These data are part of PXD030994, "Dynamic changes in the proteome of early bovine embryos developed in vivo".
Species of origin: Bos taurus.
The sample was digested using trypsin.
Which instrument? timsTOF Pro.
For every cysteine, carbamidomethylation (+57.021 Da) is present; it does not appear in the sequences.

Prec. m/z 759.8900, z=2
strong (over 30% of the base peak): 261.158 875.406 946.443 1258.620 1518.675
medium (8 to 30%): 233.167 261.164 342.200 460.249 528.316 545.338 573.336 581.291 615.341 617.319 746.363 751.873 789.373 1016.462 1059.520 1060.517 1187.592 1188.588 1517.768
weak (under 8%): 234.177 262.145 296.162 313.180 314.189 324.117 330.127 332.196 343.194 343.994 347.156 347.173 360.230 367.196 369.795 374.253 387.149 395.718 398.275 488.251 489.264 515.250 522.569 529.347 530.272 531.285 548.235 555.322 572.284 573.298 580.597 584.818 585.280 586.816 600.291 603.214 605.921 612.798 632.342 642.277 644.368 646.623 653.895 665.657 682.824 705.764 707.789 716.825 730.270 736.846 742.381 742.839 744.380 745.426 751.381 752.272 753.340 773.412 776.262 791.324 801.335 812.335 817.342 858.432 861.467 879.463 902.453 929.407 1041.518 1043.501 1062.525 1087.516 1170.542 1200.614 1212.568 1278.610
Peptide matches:
  FLAQLAEEQEVNK	99%
Formula: C67H107N17O23
Calculated mass: 1517.7726 Da
Error: -4.7 ppm
Matched intensity: 49%
Protein: SH3 domain binding protein 1 (SH3BP1, E1BH11)
Protein positions: 403-415
Protein's organism: Bos taurus
Measured neutral mass: 1517.765 Da
Ions assigned: 233.167 is a2, 261.158 is b2, 314.189 is b3-H2O, 330.127 is int(AEE), 332.196 is b3, 343.194 is y3-NH3, 360.230 is y3, 387.149 is int(EEQ), 460.249 is b4, 489.264 is y4, 530.272 is y9^2+, 545.338 is a5, 555.322 is b5-H2O, 573.336 is b5, 585.280 is y10-H2O^2+, 600.291 is y5-NH3, 617.319 is y5, 644.368 is b6, 746.363 is y6, 751.381 is parent-NH3^2+, 773.412 is b7, 875.406 is y7, 902.453 is b8, 929.407 is y8-NH3, 946.443 is y8, 1041.518 is y9-H2O, 1059.520 is y9, 1060.517 is y9 13C, 1170.542 is y10-NH3, 1187.592 is y10, 1188.588 is y10 13C, 1258.620 is b11